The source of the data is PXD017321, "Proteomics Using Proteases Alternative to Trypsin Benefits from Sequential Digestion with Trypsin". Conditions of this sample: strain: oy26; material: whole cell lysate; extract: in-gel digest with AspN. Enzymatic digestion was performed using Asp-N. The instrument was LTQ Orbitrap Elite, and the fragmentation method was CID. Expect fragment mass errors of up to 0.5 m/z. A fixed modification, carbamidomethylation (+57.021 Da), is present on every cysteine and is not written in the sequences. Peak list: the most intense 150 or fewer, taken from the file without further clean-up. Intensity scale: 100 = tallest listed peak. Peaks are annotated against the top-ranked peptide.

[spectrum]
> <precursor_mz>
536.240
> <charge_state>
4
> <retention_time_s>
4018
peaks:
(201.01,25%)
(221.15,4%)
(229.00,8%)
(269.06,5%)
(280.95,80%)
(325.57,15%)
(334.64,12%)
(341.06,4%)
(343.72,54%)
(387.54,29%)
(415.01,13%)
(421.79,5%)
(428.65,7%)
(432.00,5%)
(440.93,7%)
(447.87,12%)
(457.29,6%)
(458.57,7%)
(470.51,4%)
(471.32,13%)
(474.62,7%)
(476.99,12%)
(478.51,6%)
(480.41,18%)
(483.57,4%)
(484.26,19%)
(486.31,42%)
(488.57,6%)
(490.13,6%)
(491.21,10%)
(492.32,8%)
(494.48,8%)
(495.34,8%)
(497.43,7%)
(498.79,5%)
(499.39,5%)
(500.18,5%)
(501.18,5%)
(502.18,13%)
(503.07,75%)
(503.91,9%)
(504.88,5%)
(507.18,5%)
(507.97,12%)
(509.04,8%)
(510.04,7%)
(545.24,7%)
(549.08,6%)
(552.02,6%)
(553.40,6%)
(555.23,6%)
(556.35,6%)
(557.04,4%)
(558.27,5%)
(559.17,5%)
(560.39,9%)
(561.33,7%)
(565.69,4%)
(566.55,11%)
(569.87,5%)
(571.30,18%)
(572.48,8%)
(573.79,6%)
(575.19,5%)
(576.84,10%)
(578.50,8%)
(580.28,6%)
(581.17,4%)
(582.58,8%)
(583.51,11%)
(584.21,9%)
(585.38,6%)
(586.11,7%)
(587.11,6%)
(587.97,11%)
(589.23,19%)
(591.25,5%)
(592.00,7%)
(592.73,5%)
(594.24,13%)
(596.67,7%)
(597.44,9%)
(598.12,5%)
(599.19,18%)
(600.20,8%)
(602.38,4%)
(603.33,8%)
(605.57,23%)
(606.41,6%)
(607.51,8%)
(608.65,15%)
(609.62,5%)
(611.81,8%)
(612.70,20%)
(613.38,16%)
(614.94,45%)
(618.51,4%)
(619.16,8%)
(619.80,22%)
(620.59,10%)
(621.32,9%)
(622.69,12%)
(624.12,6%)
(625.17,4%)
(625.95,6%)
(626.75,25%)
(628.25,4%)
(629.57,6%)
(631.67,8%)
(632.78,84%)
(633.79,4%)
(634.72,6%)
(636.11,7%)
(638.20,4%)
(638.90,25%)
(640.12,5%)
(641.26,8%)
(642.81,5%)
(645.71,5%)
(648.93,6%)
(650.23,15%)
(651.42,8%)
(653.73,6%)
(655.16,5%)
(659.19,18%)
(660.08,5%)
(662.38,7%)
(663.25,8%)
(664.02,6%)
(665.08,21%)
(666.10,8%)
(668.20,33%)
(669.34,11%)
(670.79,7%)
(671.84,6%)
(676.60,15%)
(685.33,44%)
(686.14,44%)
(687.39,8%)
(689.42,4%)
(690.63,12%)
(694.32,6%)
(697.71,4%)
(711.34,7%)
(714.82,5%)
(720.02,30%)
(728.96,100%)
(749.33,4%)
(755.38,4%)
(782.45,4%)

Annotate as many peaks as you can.
728.96 (b12++), 343.72 (y6++), 686.14 (y6), 685.33 (b11++), 486.31 (b12+++), 619.80 (b10++), 589.23 (y5), 502.18 (y4), 229.00 (b2)

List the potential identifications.
DIFNGRKYEDMSPSTHNM (99%)

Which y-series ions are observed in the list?
y4, y5 and y6.